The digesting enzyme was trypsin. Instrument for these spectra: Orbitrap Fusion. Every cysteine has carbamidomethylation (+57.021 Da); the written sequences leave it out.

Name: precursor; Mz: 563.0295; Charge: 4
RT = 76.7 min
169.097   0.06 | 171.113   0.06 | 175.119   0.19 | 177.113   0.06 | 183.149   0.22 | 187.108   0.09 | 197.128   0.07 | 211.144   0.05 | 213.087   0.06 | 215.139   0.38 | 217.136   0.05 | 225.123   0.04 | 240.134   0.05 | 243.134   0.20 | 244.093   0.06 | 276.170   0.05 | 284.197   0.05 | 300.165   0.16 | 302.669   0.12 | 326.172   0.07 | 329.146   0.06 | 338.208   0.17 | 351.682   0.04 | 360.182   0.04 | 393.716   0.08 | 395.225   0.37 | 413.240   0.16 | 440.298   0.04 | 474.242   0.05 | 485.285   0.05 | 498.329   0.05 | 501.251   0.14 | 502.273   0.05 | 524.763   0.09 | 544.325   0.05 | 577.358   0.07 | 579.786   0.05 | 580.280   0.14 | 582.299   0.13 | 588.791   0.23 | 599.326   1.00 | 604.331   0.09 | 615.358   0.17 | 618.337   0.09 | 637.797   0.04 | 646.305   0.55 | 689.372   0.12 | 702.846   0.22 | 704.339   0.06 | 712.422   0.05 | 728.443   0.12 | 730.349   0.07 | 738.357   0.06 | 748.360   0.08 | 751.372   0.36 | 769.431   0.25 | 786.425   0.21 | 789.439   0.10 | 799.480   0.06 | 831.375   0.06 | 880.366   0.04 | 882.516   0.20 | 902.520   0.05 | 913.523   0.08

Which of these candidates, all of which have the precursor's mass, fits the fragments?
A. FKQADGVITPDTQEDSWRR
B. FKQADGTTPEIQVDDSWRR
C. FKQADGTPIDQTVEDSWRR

Candidate C: FKQADGTPIDQTVEDSWRR. Matched b and y ions per candidate: 5 for A, 8 for B and 13 for C.

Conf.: 0.99
Fragment annotation: 175.12: y1; 604.33: y4; 302.67: y4²⁺; 360.18: y5²⁺; 474.24: y7²⁺; 524.76: y8²⁺; 588.79: y9²⁺; 646.31: y10²⁺; 702.85: y11²⁺; 751.37: y12²⁺; 501.25: y12³⁺; 276.17: b2; 748.36: b7; 831.38: y6-NH3; 579.79: y9-H2O²⁺; 580.28: y9-NH3²⁺; 637.80: y10-NH3²⁺; 730.35: b7-H2O; 244.09: internal ADG; 326.17: internal PID
Further peaks fit a co-eluting peptide: EILGLPAAARN [z=2] - 243.13: b2; 413.24: b4; 502.27: y5; 599.33: y6; 769.43: y8; 882.52: y9